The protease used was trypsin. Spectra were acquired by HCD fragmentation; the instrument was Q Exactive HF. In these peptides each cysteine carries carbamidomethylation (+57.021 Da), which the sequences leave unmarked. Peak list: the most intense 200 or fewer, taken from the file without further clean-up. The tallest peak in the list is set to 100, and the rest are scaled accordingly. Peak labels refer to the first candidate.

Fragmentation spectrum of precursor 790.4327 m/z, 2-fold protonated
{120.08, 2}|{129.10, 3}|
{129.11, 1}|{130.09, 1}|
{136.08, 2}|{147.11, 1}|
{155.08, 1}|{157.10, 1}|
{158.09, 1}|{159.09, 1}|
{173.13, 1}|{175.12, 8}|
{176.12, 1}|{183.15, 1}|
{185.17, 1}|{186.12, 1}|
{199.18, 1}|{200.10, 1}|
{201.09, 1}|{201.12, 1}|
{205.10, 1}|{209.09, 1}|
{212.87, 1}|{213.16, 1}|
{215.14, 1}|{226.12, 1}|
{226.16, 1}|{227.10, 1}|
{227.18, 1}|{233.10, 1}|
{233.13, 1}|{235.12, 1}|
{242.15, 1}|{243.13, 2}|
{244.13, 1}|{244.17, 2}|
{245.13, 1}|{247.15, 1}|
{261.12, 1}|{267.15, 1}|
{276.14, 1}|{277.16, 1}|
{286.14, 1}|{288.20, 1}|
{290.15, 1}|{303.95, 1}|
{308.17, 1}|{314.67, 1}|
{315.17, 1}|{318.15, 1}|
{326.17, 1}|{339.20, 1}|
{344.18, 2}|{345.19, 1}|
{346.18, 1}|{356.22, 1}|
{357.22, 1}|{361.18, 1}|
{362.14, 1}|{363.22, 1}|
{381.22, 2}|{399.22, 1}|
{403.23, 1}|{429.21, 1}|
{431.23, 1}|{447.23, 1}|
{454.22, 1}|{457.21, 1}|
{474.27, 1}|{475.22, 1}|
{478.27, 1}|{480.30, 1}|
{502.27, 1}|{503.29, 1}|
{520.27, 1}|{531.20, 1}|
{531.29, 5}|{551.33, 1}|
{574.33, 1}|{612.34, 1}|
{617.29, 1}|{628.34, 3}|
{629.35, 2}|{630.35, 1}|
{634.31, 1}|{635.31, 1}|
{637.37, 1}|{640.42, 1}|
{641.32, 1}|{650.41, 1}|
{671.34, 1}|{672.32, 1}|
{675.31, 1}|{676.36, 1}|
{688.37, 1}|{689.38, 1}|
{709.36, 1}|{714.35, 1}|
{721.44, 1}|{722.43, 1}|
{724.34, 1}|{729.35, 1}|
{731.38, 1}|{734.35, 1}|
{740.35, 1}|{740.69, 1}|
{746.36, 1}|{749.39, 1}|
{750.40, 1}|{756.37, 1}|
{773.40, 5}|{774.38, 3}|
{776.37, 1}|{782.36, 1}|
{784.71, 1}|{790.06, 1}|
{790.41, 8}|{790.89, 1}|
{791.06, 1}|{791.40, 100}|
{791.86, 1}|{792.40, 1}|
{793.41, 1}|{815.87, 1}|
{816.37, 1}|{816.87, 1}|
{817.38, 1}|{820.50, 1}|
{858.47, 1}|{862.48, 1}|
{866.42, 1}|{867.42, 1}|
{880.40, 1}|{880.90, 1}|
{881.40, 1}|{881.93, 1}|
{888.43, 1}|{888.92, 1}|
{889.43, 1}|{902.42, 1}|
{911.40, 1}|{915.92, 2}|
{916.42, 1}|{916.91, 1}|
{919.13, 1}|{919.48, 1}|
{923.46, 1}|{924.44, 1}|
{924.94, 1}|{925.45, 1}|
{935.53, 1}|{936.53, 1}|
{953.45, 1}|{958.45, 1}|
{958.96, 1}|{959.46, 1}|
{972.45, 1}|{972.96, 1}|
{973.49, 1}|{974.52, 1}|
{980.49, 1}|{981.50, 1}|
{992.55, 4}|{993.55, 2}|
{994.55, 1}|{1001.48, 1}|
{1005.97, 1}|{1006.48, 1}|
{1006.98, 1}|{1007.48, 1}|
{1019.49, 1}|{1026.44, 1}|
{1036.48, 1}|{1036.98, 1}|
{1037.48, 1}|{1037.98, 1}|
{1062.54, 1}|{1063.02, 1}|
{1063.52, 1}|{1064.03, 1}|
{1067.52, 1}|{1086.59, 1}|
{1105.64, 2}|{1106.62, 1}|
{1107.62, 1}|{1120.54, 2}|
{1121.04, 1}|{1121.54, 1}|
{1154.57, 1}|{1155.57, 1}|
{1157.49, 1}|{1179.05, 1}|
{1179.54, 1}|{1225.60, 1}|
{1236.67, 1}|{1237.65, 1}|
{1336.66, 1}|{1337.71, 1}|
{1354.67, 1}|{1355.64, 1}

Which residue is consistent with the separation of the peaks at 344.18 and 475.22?
The peaks are 131.04 apart, matching methionine (M) with residue mass 131.04.

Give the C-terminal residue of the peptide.
Lysine, i.e. K.

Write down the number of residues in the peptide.
Residue count: 15.

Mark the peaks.
  147.11 y1
  244.17 y2
  381.22 y3
  480.30 y4
  551.33 y5
  650.41 y6
  721.44 y7
  820.50 y8
  935.53 y9
  992.55 y10
  1105.64 y11
  1236.67 y12
  1337.71 y13
  243.13 b2
  344.18 b3
  475.22 b4
  129.10 y1-18
  130.09 y1-17
  226.16 y2-18
  363.22 y3-18
  326.17 b3-18
  457.21 b4-18
  215.14 a2
  447.23 a4
  242.15 internal AVA
  286.14 internal LGD
  308.17 internal AVH
  346.18 internal TML
  362.14 internal ETM
  936.53 y9 13C
  993.55 y10 13C
  994.55 y10 13C2

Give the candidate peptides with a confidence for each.
IETMLGDVAVAVHPK
ID confidence: secure, 99%

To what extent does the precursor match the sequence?
Against the calculated m/z of 790.4293, the error is +4.4 ppm.

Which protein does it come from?
Valine--tRNA ligase (VARS1, P26640), residues 538 to 552.